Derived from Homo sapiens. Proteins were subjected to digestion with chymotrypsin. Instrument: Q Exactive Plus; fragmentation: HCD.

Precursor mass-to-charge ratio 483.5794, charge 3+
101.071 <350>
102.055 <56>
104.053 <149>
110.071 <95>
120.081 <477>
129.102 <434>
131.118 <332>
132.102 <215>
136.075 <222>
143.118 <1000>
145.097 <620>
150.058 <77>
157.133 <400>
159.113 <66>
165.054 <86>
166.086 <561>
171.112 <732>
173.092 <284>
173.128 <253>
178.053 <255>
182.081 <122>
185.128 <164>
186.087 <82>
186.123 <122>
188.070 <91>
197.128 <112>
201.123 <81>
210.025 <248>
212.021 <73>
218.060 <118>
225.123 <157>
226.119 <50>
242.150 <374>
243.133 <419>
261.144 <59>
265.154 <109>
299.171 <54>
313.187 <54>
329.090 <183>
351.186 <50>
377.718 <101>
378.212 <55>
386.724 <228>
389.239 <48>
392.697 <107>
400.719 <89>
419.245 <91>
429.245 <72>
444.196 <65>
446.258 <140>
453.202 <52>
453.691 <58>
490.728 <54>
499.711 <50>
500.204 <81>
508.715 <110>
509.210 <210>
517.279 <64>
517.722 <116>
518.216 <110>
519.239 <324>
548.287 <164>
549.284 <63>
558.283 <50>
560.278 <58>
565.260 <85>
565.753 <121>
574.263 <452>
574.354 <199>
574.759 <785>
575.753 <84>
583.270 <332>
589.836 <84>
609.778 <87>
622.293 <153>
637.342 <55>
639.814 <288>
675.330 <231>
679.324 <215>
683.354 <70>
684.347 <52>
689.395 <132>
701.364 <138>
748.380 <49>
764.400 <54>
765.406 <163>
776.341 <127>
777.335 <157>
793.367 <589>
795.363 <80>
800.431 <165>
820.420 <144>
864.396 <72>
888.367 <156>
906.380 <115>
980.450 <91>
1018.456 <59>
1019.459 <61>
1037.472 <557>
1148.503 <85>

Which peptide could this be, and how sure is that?
VALQGC[Carbamidomethyl]MDKGKEL 99%

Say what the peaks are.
{"101.071": "imm. Q", "102.055": "imm. E", "104.053": "imm. M", "132.102": "y1", "143.118": "a2", "171.112": "b2", "243.133": "y2-H2O", "261.144": "y2", "299.171": "LQG internal", "313.187": "ALQ internal", "389.239": "y3", "429.245": "DKGK internal", "446.258": "y4", "490.728": "y8++", "519.239": "y9++", "574.263": "y10-H2O++", "574.354": "y5", "574.759": "y10-NH3++", "583.270": "y10++", "639.814": "y11++", "675.330": "y12++", "820.420": "y7", "980.450": "y8", "1019.459": "y9-H2O", "1037.472": "y9", "1148.503": "y10-NH3"}

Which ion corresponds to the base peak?
At m/z 143.118: a2, corresponding to the first 2 residues (VA), charge 1+, minus CO.

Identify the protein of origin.
Very long-chain specific acyl-CoA dehydrogenase, mitochondrial (ACADVL, P49748), residues 472 to 484.

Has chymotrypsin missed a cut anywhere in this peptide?
The missed-cleavage count is 1, with no cut after L3.

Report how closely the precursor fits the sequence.
By calculation the m/z is 483.5794, which means an error of 0.0 ppm.